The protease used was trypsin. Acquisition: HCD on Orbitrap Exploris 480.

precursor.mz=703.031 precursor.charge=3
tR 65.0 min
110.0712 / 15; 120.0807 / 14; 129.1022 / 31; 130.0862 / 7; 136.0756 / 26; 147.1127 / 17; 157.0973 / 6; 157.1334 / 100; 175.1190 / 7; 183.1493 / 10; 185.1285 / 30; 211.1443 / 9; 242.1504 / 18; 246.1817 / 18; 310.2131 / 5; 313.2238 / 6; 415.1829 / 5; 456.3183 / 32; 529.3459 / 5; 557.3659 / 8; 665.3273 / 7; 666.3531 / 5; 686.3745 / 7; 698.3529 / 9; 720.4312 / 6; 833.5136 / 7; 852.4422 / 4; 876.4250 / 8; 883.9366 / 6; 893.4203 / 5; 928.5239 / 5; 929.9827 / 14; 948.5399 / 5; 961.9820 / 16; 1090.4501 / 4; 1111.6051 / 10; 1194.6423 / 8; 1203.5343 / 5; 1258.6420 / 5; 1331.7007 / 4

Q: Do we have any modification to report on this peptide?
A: Yes, specifically oxidation on M9.

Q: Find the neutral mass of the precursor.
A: Neutral mass: 2106.071 Da; formula: (m/z − 1.00728) × 3.

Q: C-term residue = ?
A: Lysine (K).

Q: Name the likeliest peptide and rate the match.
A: ALGVEELHM[+15.9949]YDLYTPIVK
Est. probability: 99%

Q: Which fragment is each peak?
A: 147.1127 is y1 | 246.1817 is y2 | 456.3183 is y4 | 557.3659 is y5 | 720.4312 is y6 | 833.5136 is y7 | 948.5399 is y8 | 1111.6051 is y9 | 1258.6420 is y10 | 698.3529 is y11(2+) | 883.9366 is y14(2+) | 961.9820 is y16(2+) | 185.1285 is b2 | 242.1504 is b3 | 129.1022 is y1-H2O | 130.0862 is y1-NH3 | 1194.6423 is y10-CH4SO | 1331.7007 is y11-CH4SO | 666.3531 is y11-CH4SO(2+) | 929.9827 is y16-CH4SO(2+) | 157.1334 is a2 | 157.0973 is int GV | 183.1493 is int PI-CO | 211.1443 is int PI | 310.2131 is int PIV | 415.1829 is int GVEE | 110.0712 is imm H | 136.0756 is imm Y

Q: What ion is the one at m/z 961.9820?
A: The m/z 961.9820 peak is y16(2+), meaning the last 16 residues (GVEELHMYDLYTPIVK), charge 2+.